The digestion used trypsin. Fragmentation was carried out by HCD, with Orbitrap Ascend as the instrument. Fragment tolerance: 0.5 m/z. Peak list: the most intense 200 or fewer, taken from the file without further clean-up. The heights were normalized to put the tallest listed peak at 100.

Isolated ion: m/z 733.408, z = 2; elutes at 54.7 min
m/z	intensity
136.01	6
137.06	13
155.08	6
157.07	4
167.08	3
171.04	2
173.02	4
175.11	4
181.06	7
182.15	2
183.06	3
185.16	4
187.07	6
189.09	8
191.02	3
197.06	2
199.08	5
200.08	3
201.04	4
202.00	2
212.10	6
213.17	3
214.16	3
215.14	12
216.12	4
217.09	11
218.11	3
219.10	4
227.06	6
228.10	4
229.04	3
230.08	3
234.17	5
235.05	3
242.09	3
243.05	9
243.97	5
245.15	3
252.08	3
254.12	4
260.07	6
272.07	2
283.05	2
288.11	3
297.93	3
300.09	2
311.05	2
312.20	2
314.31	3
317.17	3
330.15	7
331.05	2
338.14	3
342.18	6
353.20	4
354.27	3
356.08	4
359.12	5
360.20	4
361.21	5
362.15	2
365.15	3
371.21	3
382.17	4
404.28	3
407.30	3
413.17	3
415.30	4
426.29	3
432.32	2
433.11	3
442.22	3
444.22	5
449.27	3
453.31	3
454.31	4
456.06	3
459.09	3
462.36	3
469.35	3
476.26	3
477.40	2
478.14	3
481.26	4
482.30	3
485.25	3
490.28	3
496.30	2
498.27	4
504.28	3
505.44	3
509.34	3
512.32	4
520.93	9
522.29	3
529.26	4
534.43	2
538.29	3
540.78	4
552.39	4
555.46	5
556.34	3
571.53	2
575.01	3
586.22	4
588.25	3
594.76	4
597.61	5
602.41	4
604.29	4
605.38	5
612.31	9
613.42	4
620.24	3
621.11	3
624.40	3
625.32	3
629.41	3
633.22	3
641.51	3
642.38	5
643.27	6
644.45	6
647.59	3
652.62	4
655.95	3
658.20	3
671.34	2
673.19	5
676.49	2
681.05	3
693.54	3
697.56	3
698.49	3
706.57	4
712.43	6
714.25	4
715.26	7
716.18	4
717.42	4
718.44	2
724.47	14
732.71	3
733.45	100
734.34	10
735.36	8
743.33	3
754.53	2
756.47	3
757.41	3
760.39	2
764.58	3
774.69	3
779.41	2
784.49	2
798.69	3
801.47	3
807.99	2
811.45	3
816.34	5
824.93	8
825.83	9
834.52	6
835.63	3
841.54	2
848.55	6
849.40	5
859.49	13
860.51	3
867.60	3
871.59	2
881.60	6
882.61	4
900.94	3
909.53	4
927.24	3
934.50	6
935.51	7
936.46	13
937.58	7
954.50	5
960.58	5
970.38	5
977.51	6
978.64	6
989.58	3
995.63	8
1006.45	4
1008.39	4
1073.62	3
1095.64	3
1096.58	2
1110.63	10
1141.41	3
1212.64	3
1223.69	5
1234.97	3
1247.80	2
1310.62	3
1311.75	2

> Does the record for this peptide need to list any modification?
Yes, list a heavy SILAC label on K5 and a heavy SILAC label on K12.

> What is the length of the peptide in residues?
Residues: 12.

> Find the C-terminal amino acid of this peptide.
K, that is, lysine.

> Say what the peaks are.
155.08 [y1]; 215.14 [a2]; 243.05 [b2]; 254.12 [y2]; 338.14 [b3-18]; 353.20 [y3]; 453.31 [b4-18]; 482.30 [y4]; 712.43 [y6]; 724.47 [precursor-18^2+]; 754.53 [b6]; 859.49 [y7]; 860.51 [y7 isotope]; 995.63 [y8]; 1110.63 [y9]; 1212.64 [b10]; 1223.69 [y10]

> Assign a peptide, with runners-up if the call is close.
EILDK[+8.0142]FTEEVVK[+8.0142]
Probability: 99%

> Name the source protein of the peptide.
4-trimethylaminobutyraldehyde dehydrogenase (ALDH9A1, P49189), residues 299 to 310.

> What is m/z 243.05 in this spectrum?
m/z 243.05 = b2; the first 2 residues (EI), charge 1+.